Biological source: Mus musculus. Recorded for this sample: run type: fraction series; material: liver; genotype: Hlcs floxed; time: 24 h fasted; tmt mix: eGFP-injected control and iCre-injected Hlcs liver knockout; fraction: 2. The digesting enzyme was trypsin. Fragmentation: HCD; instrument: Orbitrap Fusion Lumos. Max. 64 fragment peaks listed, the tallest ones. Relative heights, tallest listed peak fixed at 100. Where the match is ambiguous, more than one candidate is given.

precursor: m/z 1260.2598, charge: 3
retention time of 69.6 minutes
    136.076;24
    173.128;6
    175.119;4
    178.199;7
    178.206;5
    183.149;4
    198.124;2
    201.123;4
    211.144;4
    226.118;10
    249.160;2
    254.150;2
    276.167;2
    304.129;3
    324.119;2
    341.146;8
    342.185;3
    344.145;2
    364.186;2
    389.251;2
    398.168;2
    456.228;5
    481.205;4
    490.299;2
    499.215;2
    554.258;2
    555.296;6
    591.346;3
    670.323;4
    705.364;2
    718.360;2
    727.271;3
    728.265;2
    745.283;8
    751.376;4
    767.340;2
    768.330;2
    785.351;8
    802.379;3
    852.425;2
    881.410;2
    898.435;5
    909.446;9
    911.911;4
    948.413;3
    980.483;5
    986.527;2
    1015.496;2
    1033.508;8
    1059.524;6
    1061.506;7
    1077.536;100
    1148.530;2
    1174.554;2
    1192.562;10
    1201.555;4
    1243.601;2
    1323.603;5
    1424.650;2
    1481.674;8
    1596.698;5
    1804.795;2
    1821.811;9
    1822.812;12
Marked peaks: y1 +R at 175.119; y2 +T at 276.167; y3 +L at 389.251; y4 +T at 490.299; y5 +T at 591.346; y6 +C[Carbamidomethyl] at 751.376; y7 +T at 852.425; y8 +G at 909.446; y9 +A at 980.483; y10 +P at 1077.536; y11 +D at 1192.562; y12 +M at 1323.603; y15 +DGT at 1596.698; y17 +PQ at 1821.811; b2 +SL at 201.123; b3 +Y at 364.186; b6 +PLM at 705.364; b9 +NVD at 1033.508; b10 +D at 1148.530; y10-18 at 1059.524; y11-18 at 1174.554; y17-17 at 1804.795; b7-17 at 802.379; b9-18 at 1015.496; b11-18 at 1243.601; a2 at 173.128; internal PL-28 at 183.149; internal PQ-28 at 198.124; internal PL at 211.144; internal PQ at 226.118; internal PQD at 341.146; internal PLM at 342.185; internal DDL at 344.145; internal PQDG at 398.168; internal PLMN at 456.228; internal PQDGT at 499.215; internal PLMNV at 555.296; internal PLMNVD at 670.323; Y immonium at 136.076; y17 13C at 1822.812
Best candidate: SLYPLMNVDDLYGTLYVPQDGTMDPAGTC[Carbamidomethyl]TTLTR
Estimated confidence: 0.99
Modified residues: carbamidomethylation on C29
Formula: C164H256N40O56S3
Calculated monoisotopic mass: 3777.7576 Da
Precursor mass error: -0.0 ppm
Bond coverage: 19 of 33
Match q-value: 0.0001
Protein's organism: Mus musculus